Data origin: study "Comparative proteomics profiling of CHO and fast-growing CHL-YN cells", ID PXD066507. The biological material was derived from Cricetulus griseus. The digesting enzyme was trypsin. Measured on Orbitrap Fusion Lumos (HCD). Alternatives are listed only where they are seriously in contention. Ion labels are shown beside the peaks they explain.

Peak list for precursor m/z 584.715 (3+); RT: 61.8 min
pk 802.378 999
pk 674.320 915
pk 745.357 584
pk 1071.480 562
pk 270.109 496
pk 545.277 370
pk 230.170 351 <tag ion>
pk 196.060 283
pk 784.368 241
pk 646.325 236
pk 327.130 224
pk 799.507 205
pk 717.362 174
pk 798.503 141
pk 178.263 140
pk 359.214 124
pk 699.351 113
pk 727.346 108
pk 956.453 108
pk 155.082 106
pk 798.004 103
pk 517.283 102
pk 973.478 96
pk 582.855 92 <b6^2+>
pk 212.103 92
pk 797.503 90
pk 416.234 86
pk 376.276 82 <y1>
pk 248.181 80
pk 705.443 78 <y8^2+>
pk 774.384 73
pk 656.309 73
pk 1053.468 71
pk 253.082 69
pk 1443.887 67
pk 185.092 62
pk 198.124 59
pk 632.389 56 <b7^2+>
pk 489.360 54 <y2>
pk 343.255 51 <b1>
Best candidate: [TMT6plex]-ISK[TMT6plex]FTEVLK[TMT6plex] 90%
PTMs: a TMT 6/10/11-plex tag on the N-terminus, a TMT 6/10/11-plex tag on K3 and a TMT 6/10/11-plex tag on K9
Theoretical neutral mass: 1751.1165 Da
Backbone bonds with an ion: 4 of 8
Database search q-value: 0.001
Order taken from the database: S2-E6